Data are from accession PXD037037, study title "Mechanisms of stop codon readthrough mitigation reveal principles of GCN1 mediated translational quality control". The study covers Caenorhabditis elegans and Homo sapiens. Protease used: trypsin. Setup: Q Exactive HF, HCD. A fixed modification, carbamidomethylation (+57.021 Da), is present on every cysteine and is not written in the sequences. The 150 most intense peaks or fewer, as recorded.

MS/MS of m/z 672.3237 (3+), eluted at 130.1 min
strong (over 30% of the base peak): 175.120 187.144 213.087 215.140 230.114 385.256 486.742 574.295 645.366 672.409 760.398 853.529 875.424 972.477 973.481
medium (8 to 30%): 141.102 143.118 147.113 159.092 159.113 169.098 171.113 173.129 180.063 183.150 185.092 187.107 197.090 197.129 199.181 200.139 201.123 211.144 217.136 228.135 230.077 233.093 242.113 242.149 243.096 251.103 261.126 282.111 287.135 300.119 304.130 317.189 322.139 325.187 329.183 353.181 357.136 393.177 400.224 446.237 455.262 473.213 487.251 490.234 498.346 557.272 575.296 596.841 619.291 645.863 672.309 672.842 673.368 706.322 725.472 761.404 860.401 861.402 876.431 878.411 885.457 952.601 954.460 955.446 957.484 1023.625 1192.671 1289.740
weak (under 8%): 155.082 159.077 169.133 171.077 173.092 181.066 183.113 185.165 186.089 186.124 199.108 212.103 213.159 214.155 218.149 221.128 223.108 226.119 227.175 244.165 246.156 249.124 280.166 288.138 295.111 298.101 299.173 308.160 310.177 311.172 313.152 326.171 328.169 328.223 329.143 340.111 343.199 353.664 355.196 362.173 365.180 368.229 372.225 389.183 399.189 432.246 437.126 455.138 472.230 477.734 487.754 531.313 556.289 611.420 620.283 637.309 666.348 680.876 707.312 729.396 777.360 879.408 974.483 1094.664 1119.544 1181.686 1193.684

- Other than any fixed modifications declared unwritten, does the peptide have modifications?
  Yes. Modification entry: oxidation on M4.

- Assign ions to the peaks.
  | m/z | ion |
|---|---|
| 175.120 | y1+ |
| 212.103 | b2-H2O+ |
| 213.087 | b2-NH3+ |
| 230.114 | b2+ |
| 246.156 | y2+ |
| 282.111 | internal PDS-H2O |
| 300.119 | internal PDS |
| 325.187 | b3-H2O+ |
| 326.171 | b3-NH3+ |
| 343.199 | b3+ |
| 362.173 | internal TLM[+15.9949] |
| 399.189 | internal PDSV |
| 446.237 | y4+ |
| 477.734 | y9-H2O++ |
| 486.742 | y9++ |
| 490.234 | b4+ |
| 556.289 | y5-H2O+ |
| 557.272 | y5-NH3+ |
| 574.295 | y5+ |
| 575.296 | y5+ M+1 |
| 619.291 | b5-H2O+ |
| 637.309 | b5+ |
| 706.322 | b6-H2O+ |
| 707.312 | b6-NH3+ |
| 760.398 | y7+ |
| 761.404 | y7+ M+1 |
| 777.360 | b7-H2O+ |
| 875.424 | y8+ |
| 876.431 | y8+ M+1 |
| 878.411 | b8-H2O+ |
| 879.408 | b8-H2O+ M+1 |
| 954.460 | y9-H2O+ |
| 955.446 | y9-NH3+ |
| 972.477 | y9+ |
| 973.481 | y9+ M+1 |
| 974.483 | y9+ M+2 |
| 1119.544 | y10+ |

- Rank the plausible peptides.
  {"QTLM[+15.9949]FSATFPDSVQEAAR": 0.99}